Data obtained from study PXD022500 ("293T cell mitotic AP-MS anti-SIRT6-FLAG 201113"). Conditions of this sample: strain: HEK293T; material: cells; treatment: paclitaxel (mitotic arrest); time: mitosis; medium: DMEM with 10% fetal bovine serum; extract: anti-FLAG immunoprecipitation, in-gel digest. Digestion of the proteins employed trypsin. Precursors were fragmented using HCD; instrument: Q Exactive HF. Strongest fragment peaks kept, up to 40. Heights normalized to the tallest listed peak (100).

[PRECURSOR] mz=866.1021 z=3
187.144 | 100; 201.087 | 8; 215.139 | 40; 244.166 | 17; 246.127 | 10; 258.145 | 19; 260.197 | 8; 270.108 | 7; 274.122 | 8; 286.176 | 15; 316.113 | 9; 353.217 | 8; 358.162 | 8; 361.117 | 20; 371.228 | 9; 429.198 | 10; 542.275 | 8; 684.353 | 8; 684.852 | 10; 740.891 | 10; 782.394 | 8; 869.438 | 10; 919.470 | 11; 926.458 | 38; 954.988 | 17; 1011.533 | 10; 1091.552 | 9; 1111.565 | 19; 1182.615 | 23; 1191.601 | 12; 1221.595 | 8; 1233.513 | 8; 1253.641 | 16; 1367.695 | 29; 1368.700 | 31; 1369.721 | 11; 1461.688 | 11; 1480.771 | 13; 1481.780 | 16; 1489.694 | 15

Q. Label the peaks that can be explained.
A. 187.144 a2 | 201.087 internal-AE | 215.139 b2 | 246.127 internal-C(+57.02)L-CO | 260.197 y2 | 274.122 internal-C(+57.02)L | 286.176 b3 | 316.113 internal-ADE | 358.162 internal-DEL | 361.117 internal-AEC(+57.02) | 429.198 internal-LADE | 684.353 y13²⁺ | 684.852 y13²⁺ M+1 | 740.891 y14²⁺ | 869.438 y8 | 919.470 y17²⁺ | 926.458 y9 | 954.988 y18²⁺ | 1011.533 y19²⁺ | 1091.552 y20²⁺ | 1111.565 y10 | 1182.615 y11 | 1253.641 y12 | 1367.695 y13 | 1368.700 y13 M+1 | 1480.771 y14 | 1481.780 y14 M+1

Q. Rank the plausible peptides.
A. {"TIAEC(+57.02)LADELINAAK(+57.02)GSSNSYAIK": "strong"}

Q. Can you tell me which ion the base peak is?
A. The peak at m/z 187.144 is a2: the first 2 residues (TI), charge 1+, minus CO.